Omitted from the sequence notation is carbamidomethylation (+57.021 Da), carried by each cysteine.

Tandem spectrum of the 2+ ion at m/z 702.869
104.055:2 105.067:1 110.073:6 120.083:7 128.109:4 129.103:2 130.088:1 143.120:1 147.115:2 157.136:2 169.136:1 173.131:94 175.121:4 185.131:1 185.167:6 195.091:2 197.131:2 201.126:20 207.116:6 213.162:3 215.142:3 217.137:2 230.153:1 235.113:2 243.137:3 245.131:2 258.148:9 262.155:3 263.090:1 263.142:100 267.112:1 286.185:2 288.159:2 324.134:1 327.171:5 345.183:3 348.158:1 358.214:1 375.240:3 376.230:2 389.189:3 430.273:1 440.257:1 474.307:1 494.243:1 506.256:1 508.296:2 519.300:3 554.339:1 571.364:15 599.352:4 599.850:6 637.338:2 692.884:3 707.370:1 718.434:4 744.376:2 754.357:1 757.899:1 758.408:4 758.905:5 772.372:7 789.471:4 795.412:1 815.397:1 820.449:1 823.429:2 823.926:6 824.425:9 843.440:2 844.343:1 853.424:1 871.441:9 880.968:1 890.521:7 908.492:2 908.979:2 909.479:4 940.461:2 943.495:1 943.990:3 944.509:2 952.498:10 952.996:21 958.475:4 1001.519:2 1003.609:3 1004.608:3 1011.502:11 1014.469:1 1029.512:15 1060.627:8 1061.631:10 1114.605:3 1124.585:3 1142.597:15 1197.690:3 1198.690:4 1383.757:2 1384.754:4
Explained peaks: 263.142 is y2, 376.230 is y3, 235.113 is b2, 772.372 is b7, 871.441 is b8, 958.475 is b9, 1029.512 is b10, 1142.597 is b11, 245.131 is y2-H2O, 358.214 is y3-H2O, 754.357 is b7-H2O, 853.424 is b8-H2O, 940.461 is b9-H2O, 1011.502 is b10-H2O, 506.256 is b10-H2O++, 1124.585 is b11-H2O, 207.116 is a2, 744.376 is a7, 843.440 is a8, 1001.519 is a10, 1114.605 is a11, 258.148 is int. VSA, 110.073 is immonium H, 120.083 is immonium F
Peptide: SFGTLEHVSAIPF
Assignment confidence: very strong, 98%
PTMs: none; Elemental formula: C66H97N15O19; Share of listed intensity explained: 37%; Bonds covered: 6 of 12; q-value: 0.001; Source protein: P-type Ca(2+) transporter (RAK27_13130, A0AAW9K151); Position in protein: 418-430; Species: Carnobacterium maltaromaticum; Precursor neutral mass: 1403.723 Da; Specificity: one end was not made by the enzyme; Order not shown by the fragments: S1-F2, G3-H7, P12-F13

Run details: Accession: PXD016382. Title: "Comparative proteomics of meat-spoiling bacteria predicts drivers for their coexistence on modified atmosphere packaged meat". Experimental condition: material: bacterial cells; medium: meat simulation medium; time: exponential growth phase. The proteins underwent trypsin digestion. MS2 spectra: HCD, acquired on Q Exactive HF-X.